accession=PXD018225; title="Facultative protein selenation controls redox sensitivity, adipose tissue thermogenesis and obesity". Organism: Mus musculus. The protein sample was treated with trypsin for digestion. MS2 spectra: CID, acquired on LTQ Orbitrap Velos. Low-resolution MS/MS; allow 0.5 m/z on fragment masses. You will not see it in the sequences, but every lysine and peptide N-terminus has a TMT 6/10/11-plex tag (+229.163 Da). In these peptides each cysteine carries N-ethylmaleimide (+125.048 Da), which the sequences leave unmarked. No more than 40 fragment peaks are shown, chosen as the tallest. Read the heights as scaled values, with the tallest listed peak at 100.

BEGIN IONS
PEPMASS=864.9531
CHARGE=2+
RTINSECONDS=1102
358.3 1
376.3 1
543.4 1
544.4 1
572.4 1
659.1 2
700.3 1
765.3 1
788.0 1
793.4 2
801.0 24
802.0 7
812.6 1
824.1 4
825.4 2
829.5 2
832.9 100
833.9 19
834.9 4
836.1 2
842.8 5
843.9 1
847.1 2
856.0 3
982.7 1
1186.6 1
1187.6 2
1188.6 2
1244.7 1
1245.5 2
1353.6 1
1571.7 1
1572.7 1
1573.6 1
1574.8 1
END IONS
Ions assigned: y1 = 376.3; b5 = 829.5; p-H2O++ = 856.0
Suggested sequence: QLTQEM(+15.99)M(+15.99)TEK [90%]
Mods: oxidation on M6 and oxidation on M7
Molecular formula: C66[13C]8H127N15[15N]2O25S2
Error: +4.4 ppm
Explained intensity: 3%
Cleavages seen: 2 of 9
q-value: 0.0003
Organism: Mus musculus
Measured neutral mass: 1727.892 Da
Order not fixed by the main ion series: Q1-E5, M6-E9